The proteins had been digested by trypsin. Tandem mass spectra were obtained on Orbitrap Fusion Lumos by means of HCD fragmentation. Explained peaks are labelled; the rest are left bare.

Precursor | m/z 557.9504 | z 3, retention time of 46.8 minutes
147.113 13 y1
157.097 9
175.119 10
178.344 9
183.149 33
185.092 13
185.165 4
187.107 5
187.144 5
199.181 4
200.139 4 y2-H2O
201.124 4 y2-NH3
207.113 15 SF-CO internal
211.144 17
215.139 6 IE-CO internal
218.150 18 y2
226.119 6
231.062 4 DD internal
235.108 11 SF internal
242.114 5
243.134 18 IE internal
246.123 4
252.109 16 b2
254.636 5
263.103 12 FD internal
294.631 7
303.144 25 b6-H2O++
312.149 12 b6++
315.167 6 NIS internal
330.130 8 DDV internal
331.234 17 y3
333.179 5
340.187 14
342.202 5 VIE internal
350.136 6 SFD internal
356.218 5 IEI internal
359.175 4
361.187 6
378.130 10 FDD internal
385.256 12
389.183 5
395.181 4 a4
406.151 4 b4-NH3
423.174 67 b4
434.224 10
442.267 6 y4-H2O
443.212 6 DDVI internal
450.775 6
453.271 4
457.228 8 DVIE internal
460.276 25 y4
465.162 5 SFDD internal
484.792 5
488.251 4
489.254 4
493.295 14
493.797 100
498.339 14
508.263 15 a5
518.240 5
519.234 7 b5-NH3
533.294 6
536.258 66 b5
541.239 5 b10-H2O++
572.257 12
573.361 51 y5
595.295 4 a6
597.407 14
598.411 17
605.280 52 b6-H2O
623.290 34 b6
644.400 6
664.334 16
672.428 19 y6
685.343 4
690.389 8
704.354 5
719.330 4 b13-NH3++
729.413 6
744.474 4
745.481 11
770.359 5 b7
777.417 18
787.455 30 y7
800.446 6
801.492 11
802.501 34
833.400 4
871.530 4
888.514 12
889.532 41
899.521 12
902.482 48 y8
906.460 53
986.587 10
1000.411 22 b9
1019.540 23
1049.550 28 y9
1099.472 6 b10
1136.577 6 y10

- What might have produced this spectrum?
  1. HNGNISFDDVIEIAK (prob. 99%)
Probable co-eluting peptide: GAPSGFVLPIR/2 at m/z 557.33, with y1 175.119, b3 226.119, y3 385.256, y4 498.339, y5 597.407, y6 744.474